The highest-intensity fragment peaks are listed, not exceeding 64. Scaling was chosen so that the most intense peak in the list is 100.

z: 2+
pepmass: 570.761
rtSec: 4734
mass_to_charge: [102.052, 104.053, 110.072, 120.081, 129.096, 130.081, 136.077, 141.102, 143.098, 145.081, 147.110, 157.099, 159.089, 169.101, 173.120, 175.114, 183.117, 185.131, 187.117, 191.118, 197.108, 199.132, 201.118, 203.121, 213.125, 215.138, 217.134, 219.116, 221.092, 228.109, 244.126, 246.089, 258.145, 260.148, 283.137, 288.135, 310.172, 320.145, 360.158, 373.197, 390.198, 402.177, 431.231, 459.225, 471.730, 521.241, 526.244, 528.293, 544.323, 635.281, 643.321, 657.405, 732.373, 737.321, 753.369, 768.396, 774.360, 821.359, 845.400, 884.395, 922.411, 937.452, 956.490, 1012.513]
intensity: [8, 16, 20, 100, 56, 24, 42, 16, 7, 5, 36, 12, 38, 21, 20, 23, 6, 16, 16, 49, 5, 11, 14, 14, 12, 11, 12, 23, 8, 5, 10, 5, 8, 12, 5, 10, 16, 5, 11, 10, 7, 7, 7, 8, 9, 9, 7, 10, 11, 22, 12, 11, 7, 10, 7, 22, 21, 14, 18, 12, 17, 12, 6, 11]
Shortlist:
* AFTWNMNEK, probability 0.85
PTMs: none | Chemical formula: C51H73N13O15S | Monoisotopic mass: 1139.5070 Da | Intensity explained: 31% | Bond coverage: 5 of 8 | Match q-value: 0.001 | Specificity: one end was not made by the enzyme | Stretches of unproven order: A1-F2, N7-K9
Explained peaks: {"immonium M": 104.053, "immonium F": 120.081, "immonium W": 159.089, "a_2": 191.118, "b_2": 219.116, "y_2-H2O": 258.145, "y_3": 390.198, "y_6-H2O++": 402.177, "y_4": 521.241, "y_8-H2O++": 526.244, "y_5": 635.281, "y_6": 821.359, "y_7": 922.411}

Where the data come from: The sample was taken from Gallus gallus. Recorded for this sample: strain: specific-pathogen-free White Leghorn; material: spleen; time: 4 days post-infection. Digest: trypsin. The peptides were measured on Q Exactive.